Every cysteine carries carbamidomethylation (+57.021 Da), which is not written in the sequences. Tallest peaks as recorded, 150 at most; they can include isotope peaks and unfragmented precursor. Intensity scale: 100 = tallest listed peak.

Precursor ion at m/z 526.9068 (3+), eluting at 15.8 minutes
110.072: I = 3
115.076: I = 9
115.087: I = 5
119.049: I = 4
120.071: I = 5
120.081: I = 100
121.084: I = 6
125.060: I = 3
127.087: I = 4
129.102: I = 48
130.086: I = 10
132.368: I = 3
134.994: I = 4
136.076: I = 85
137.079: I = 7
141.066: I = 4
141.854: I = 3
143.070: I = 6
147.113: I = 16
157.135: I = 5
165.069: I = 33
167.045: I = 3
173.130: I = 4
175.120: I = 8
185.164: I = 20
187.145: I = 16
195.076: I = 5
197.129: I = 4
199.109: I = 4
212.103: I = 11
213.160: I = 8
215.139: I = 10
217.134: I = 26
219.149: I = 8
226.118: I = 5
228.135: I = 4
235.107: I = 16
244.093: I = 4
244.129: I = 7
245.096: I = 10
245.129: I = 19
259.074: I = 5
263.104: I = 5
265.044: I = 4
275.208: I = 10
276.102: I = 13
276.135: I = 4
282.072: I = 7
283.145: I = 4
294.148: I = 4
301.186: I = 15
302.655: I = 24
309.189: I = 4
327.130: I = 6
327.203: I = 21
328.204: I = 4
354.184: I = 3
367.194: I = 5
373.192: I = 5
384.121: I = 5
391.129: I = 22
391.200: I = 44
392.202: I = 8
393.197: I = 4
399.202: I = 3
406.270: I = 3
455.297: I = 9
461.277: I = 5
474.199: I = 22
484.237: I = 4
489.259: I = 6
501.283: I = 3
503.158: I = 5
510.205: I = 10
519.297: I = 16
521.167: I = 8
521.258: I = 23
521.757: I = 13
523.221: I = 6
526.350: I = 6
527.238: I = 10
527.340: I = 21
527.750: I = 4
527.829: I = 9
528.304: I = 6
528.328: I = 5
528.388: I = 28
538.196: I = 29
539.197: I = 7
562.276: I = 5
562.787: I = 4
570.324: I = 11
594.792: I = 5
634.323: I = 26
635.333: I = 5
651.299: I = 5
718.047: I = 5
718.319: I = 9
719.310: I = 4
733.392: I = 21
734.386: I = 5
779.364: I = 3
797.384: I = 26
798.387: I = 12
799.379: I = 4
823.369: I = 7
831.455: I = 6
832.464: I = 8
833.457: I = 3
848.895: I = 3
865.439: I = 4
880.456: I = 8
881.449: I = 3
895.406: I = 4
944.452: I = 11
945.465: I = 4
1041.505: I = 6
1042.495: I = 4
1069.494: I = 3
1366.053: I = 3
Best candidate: M(ox)QDFPFYDKPM(ox)K
Match confidence: confident, 99%
PTMs: oxidation on M1 and oxidation on M11
Chemical formula: C72H103N15O21S2
Calculated mass: 1577.6894 Da
Precursor error: +5.8 ppm
Backbone bonds with an ion: 10 of 11
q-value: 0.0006
Species: Brachypodium distachyon
Order taken from the database: M1-Q2
Annotated peaks: 120.081 F immonium, 136.076 Y immonium, 129.102 y1-H2O, 391.200 y3, 538.196 b4, 797.384 y6, 217.134 int. FP-CO, 634.323 y5, 521.258 y8^2, 474.199 b4-CH4SO, 391.129 b3, 327.203 y3-CH4SO, 733.392 y6-CH4SO, 245.129 int. FP, 147.113 y1, 235.107 int. DF-CO, 519.297 y4, 521.757 y8^2 M+1, 276.102 b2, 798.387 y6 M+1, 944.452 y7, 212.103 b2-CH4SO, 570.324 y5-CH4SO, 130.086 y1-NH3, 245.096 int. PM(ox), 510.205 a4, 718.319 b6-CH4SO, 455.297 y4-CH4SO, 880.456 y7-CH4SO, 392.202 y3 M+1, 521.167 b4-NH3, 244.129 int. DK, 137.079 Y immonium M+1, 539.197 b4 M+1, 489.259 y8-CH4SO^2, 523.221 int. PFYD, 121.084 F immonium M+1, 327.130 b3-CH4SO, 1041.505 y8, 594.792 y9^2, 263.104 int. DF, 259.074 b2-NH3, 635.333 y5 M+1, 373.192 y3-H2O, 367.194 y6-CH4SO^2, 328.204 y3-CH4SO M+1, 294.148 y2, 244.093 int. QD, 276.135 y2-H2O, 399.202 y6^2, 501.283 y4-H2O

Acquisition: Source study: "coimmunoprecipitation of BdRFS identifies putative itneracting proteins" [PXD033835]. The specimen is from Brachypodium distachyon. Experimental condition: material: leaf; health: healthy; extract: co-immunoprecipitation eluate, in-gel trypsin digest. The digestion used trypsin. The instrument in this experiment was Q Exactive HF; ions were fragmented by HCD.